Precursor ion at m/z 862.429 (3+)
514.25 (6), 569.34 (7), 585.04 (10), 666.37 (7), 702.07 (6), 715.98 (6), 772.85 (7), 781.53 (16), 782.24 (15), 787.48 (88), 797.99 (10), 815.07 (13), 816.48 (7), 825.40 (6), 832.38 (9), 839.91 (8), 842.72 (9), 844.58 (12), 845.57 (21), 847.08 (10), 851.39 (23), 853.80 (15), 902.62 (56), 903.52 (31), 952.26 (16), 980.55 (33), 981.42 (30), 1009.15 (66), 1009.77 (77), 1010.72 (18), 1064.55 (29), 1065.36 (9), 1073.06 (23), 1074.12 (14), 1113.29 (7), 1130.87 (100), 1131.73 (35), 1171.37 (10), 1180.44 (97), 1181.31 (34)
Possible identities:
  ILVDQGGVDNYQDAAGNWIQRPR	0.99
Formula: C112H173N35O36
Intensity explained: 53%
Backbone bonds with an ion: 8 of 22
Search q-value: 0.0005
Source protein: Penicillin-binding transpeptidase domain-containing protein (CPZ25_003095, A0A4P9C4U1)
Residues the ladder does not order: D9-D13, A14-R23
Identified fragments: [(1130.87, "y20 2+"), (1180.44, "y21 2+"), (787.48, "y21 3+ or y13 2+"), (1009.15, "y18 2+"), (902.62, "y15 2+"), (980.55, "y17 2+"), (1073.06, "y19 2+"), (952.26, "y16 2+"), (782.24, "b8"), (585.04, "y10 2+"), (666.37, "b7-NH3"), (569.34, "b5"), (715.98, "y19 3+")]

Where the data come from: Material from Eubacterium maltosivorans was analysed. Sample conditions: material: cells; time: late exponential phase. The proteins underwent trypsin digestion. For these measurements the instrument was LTQ Orbitrap and fragmentation was done by CID. Low-resolution MS/MS; allow 0.5 m/z on fragment masses.